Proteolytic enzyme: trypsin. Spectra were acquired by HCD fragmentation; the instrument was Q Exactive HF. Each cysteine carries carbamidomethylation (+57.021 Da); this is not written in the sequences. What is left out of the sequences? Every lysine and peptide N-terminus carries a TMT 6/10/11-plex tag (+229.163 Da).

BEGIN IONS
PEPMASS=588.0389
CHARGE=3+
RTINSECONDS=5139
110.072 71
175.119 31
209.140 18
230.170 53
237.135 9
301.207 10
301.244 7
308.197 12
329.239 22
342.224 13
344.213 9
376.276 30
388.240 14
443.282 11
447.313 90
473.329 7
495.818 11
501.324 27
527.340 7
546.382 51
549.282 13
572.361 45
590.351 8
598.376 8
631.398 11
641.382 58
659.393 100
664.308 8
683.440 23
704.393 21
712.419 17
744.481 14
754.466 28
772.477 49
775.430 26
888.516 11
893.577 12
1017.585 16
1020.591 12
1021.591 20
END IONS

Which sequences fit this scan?
ASLASLPPLHVAK (confident)

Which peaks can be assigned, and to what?
110.072 -> imm(H); 209.140 -> int HV-CO; 230.170 -> cleaved tag; 237.135 -> int HV; 301.207 -> b1; 308.197 -> int LPP; 342.224 -> y4^2; 376.276 -> y1; 388.240 -> b2; 447.313 -> y2; 473.329 -> a3; 495.818 -> y7^2; 501.324 -> b3; 546.382 -> y3; 572.361 -> b4; 631.398 -> y10^2; 641.382 -> b5-H2O; 659.393 -> b5; 683.440 -> y4; 744.481 -> a6; 754.466 -> b6-H2O; 772.477 -> b6; 893.577 -> y6
Further peaks fit a co-eluting peptide: NVFNALIR (2+), giving 175.119 -> y1; 443.282 -> b2; 590.351 -> b3; 704.393 -> b4; 775.430 -> b5; 888.516 -> b6